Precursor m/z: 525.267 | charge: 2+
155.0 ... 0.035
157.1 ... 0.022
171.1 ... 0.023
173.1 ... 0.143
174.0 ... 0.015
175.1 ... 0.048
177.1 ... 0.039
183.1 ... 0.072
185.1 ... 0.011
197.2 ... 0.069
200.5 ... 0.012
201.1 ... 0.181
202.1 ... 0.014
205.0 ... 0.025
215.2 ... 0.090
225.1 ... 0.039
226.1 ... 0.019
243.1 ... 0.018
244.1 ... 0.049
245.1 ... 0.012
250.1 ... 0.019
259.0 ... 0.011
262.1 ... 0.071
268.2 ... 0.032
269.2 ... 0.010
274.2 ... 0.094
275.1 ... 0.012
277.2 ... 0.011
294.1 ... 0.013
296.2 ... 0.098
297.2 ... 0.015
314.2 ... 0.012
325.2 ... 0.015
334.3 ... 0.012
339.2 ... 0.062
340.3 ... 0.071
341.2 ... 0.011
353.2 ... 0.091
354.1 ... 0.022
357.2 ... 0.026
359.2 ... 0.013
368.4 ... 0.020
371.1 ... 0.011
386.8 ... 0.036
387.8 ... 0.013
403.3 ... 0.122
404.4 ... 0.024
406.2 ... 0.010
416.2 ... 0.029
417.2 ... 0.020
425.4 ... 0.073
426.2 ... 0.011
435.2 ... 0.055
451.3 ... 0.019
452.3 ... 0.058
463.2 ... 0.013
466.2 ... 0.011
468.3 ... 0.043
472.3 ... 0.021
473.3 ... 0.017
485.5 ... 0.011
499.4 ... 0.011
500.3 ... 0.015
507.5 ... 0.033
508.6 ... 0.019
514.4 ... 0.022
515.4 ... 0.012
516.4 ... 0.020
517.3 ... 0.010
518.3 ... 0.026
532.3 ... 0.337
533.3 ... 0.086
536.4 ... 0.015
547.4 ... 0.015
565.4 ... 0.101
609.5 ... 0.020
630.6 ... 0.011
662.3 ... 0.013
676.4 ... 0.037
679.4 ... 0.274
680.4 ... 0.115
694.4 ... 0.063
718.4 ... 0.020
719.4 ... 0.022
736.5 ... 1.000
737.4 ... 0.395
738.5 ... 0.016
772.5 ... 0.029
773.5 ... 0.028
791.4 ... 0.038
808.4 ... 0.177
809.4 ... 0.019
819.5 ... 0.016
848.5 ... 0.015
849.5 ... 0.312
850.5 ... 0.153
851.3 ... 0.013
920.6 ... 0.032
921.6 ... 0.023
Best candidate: EALGFEEVR
Probability correct: 99%
PTMs: none
Formula: C46H72N12O16
Calculated mass: 1048.5189 Da
Explained intensity: 66%
Backbone bonds with an ion: 8 of 8
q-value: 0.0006
Stretches of unproven order: none
Peak labels: y6 = 736.5; y6 isotope = 737.4; y4 = 532.3; y7 = 849.5; y5 = 679.4; b2 = 201.1; y7 isotope = 850.5; a2 = 173.1; y3 = 403.3; y5 isotope = 680.4; b3-18 = 296.2; y2 = 274.2; b4-18 = 353.2; y4 isotope = 533.3; y7(2+) = 425.4; b2-18 = 183.1; y5(2+) = 340.3; y1 = 175.1; y8 = 920.6; b5 = 518.3; y3 isotope = 404.4; y8 isotope = 921.6; y1-18 = 157.1; y6-17 = 719.4; y4-18 = 514.4; b4-18 isotope = 354.1; y6-18 = 718.4

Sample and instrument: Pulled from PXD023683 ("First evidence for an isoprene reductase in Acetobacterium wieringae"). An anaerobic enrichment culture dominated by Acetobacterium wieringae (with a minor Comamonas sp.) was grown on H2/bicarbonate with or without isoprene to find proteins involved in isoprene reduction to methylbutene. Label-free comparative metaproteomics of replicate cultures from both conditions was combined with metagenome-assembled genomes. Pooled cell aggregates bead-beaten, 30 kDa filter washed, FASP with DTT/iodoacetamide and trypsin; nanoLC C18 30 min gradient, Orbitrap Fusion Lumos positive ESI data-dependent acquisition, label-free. Enzyme: trypsin. The instrument was Orbitrap Fusion Lumos, and the fragmentation method was HCD. Low-resolution MS/MS; allow 0.5 m/z on fragment masses.